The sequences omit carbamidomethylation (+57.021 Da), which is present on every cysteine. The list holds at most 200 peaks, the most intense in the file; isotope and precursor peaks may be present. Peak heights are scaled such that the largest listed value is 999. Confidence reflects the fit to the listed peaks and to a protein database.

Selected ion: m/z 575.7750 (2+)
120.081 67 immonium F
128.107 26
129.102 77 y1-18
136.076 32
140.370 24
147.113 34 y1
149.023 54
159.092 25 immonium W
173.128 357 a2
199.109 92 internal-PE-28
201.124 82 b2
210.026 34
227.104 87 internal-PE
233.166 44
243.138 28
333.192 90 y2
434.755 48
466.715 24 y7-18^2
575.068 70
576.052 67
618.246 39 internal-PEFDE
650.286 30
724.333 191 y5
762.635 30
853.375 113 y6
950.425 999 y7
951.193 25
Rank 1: SIPEFDEWK
Posterior probability: 99%
PTMs: none; Chemical formula: C54H75N11O17; Precursor mass error: +1.0 ppm; Intensity explained: 82%; Bond coverage: 5 of 8; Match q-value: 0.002; From protein: DNA topoisomerase 2-beta (TOP2B, Q02880); Precursor neutral mass: 1149.535 Da; Termini: one end was not made by the enzyme

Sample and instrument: Species sampled: Homo sapiens. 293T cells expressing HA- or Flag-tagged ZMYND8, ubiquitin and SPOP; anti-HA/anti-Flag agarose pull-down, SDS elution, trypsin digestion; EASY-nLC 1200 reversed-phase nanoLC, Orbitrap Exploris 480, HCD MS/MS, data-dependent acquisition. Experimental condition: strain: HEK293T; material: cell lysate immunoprecipitate; genotype: overexpression of tagged ZMYND8, ubiquitin and SPOP. For digestion, trypsin was used. Charge deconvolution was applied to those fragments whose charge was readable.